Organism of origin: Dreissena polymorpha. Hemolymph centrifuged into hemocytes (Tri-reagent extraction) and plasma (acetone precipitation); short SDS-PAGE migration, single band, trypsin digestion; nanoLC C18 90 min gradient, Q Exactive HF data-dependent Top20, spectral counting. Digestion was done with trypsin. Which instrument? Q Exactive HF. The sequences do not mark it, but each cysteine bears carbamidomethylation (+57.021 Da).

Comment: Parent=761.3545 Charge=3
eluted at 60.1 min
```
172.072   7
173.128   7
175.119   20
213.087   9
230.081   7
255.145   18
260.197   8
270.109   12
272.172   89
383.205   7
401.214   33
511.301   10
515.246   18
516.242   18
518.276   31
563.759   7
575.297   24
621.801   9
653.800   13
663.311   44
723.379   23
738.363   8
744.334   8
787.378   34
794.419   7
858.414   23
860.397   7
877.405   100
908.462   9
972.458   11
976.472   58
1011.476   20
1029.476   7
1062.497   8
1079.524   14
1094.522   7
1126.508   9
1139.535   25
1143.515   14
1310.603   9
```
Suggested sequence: RM[+15.9949]TLGPDANGNYVDVFDEPR (high)
Modifications: oxidation on M2; Formula: C97H148N28O34S; Cleavages seen: 14 of 19; Source protein: Aminopeptidase (DPMN_193970, A0A9D3Y1E4); Residues: 293-312; Protein's organism: Dreissena polymorpha; Observed mass: 2281.042 Da; Order not shown by the fragments: R1-L4, P6-D7, D14-V15
Annotation: 877.405: y_7; 272.172: y_2; 976.472: y_8; 663.311: y_5; 787.378: b_7; 401.214: y_3; 518.276: b_4; 1139.535: y_9; 575.297: b_5; 858.414: b_8; 723.379: b_7-CH4SO; 175.119: y_1; 1011.476: b_10-H2O; 515.246: b_10++; 516.242: y_4; 255.145: y_2-NH3; 1079.524: b_11-CH4SO; 1143.515: b_11; 653.800: b_12++; 270.109: internal GPD; 972.458: b_9; 511.301: b_5-CH4SO; 908.462: b_9-CH4SO; 213.087: internal PD; 1310.603: y_11; 794.419: b_8-CH4SO; 1029.476: b_10; 383.205: y_3-H2O; 172.072: internal NG